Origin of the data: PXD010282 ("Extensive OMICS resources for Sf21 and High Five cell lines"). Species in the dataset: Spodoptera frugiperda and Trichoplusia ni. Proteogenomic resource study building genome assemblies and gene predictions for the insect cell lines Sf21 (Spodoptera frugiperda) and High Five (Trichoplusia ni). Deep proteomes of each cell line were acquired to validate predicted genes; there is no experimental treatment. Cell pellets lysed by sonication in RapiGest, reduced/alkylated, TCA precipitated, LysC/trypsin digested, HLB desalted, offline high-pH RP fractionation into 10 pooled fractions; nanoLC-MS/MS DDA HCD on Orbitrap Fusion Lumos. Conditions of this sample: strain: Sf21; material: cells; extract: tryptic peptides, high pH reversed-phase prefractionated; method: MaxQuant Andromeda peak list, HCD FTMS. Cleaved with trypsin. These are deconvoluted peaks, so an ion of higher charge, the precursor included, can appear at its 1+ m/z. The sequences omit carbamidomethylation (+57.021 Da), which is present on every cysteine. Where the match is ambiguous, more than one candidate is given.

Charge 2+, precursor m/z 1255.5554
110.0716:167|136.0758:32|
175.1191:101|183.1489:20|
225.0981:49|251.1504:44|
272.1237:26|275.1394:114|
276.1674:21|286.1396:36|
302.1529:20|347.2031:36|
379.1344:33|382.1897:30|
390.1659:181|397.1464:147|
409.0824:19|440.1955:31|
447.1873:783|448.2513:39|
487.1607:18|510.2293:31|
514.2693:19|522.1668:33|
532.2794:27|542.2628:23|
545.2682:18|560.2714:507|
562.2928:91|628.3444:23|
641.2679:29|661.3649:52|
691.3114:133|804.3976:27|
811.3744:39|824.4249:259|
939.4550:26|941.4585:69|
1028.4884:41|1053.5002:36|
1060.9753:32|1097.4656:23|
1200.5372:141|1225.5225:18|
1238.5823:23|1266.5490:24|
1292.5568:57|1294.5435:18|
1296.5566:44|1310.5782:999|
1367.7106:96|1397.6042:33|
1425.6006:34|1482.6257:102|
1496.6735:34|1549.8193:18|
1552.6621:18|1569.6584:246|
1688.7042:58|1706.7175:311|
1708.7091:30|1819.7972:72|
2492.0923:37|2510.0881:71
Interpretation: (fo)-FVDGLMIHSGDPCNDYVNTATR
Chance of being right: 90%
Elemental formula: C106H160N30O37S2 | Error: -1.6 ppm | Cleavages seen: 19 of 21 | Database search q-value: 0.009 | Precursor neutral mass: 2509.096 Da
Annotated peaks:
  175.1191 y1
  276.1674 y2
  347.2031 y3
  448.2513 y4
  562.2928 y5
  661.3649 y6
  824.4249 y7
  939.4550 y8
  1053.5002 y9
  1310.5782 y11
  1425.6006 y12
  1482.6257 y13
  1569.6584 y14
  1706.7175 y15
  1819.7972 y16
  1060.9753 y19++
  275.1394 b2
  390.1659 b3
  447.1873 b4
  560.2714 b5
  691.3114 b6
  804.3976 b7
  941.4585 b8
  1028.4884 b9
  1200.5372 b11
  545.2682 y5-NH3
  1292.5568 y11-H2O
  1688.7042 y15-H2O
  542.2628 b5-H2O
  532.2794 a5
  225.0981 int HS
  251.1504 int IH
  272.1237 int VDG
  286.1396 int DGL
  302.1529 int GLM
  382.1897 int MIH
  397.1464 int HSGD
  487.1607 int DPCN
  110.0716 Imm-H
  136.0758 Imm-Y